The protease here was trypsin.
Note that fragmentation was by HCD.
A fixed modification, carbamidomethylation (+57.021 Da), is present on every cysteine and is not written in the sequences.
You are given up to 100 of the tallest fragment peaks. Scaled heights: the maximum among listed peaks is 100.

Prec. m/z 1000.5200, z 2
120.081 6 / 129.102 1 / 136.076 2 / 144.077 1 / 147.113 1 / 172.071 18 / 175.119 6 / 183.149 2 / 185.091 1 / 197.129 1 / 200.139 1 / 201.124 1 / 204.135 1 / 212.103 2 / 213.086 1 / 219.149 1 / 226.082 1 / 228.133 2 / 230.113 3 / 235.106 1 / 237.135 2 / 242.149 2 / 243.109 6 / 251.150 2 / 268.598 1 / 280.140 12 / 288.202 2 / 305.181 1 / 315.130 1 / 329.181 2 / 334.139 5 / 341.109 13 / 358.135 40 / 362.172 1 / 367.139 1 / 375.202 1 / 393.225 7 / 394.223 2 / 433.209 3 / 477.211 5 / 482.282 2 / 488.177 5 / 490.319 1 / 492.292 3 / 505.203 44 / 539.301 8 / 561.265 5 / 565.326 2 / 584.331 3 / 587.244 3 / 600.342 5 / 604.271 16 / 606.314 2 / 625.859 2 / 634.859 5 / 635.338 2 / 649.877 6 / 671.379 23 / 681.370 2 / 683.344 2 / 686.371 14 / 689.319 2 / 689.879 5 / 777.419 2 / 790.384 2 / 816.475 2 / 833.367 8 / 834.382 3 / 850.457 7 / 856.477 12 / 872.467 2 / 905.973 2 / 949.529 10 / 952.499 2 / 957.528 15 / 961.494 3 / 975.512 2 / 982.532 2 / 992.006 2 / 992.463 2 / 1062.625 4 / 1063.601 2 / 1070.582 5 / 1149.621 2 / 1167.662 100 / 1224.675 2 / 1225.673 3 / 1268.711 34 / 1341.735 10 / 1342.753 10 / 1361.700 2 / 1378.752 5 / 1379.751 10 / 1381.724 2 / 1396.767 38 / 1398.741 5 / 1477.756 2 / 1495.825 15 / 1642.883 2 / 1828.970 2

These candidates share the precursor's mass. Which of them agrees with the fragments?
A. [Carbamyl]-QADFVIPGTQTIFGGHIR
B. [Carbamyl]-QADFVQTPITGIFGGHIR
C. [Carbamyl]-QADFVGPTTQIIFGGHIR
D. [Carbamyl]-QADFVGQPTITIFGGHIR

[Carbamyl]-QADFVQTPITGIFGGHIR (B). A count of matched b and y ions gives 14 for A, 21 for B, 14 for C and 14 for D.

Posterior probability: 99%
Matched peaks: imm(F) (120.081), a1 (144.077), b1 (172.071), y1 (175.119), internal VQ-CO (200.139), internal QT-H2O (212.103), b2-NH3 (226.082), internal VQ (228.133), internal QT (230.113), b2 (243.109), internal HI (251.150), y2 (288.202), internal VQT (329.181), internal ADF (334.139), b3-NH3 (341.109), b3 (358.135), internal DFV (362.172), internal FVQ (375.202), internal ADFV (433.209), a4 (477.211), y4 (482.282), b4-NH3 (488.177), b4 (505.203), y5 (539.301), y11++ (584.331), b5-NH3 (587.244), b5 (604.271), y12-H2O++ (625.859), y12++ (634.859), y6 (686.371), y13-H2O++ (689.879), b7 (833.367), y8 (856.477), y17-H2O++ (905.973), y9 (957.528), p-NH3++ (992.006), y11 (1167.662), y12 (1268.711), y13-H2O (1378.752), y13-NH3 (1379.751), y13 (1396.767), y14 (1495.825), y15 (1642.883), y17 (1828.970)